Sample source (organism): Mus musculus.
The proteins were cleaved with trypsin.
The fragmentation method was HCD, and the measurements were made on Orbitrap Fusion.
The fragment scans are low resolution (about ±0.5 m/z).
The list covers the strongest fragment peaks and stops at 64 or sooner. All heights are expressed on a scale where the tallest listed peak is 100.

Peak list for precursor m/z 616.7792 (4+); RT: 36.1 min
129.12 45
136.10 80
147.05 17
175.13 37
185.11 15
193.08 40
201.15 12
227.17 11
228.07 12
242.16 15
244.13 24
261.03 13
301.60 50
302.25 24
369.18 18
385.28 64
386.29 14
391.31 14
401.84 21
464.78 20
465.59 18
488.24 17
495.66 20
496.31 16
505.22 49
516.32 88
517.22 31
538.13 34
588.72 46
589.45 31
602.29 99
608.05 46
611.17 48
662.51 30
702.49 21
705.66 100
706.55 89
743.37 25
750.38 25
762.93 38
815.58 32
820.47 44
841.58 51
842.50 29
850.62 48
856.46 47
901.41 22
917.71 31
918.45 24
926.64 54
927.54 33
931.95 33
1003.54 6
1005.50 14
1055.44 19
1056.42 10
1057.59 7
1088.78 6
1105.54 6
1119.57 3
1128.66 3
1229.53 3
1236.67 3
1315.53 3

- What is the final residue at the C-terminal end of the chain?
  Arginine (R).

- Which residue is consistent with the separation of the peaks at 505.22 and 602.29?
  The separation is 97.07, consistent with proline (P) at residue mass 97.05.

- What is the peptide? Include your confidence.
  RIDMPPDDDWRQSSYPSQDR (99%)

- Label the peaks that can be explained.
  705.66 -> y11++ | 602.29 -> y5 | 516.32 -> b4 | 136.10 -> imm. Y | 385.28 -> b3 | 926.64 -> y15++ | 841.58 -> b14-H2O++ | 505.22 -> y4 | 850.62 -> b14++ | 129.12 -> a1 | 820.47 -> y13++ | 193.08 -> b3++ | 762.93 -> y12++ | 175.13 -> y1 | 931.95 -> b15++ | 517.22 -> b4 iso1 | 1055.44 -> b9 | 488.24 -> y4-NH3 or a4 | 242.16 -> a2 | 386.29 -> b3 iso1 | 1056.42 -> b9 iso1

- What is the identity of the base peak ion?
  m/z 705.66 represents y11++, namely the last 11 residues (WRQSSYPSQDR), charge 2+.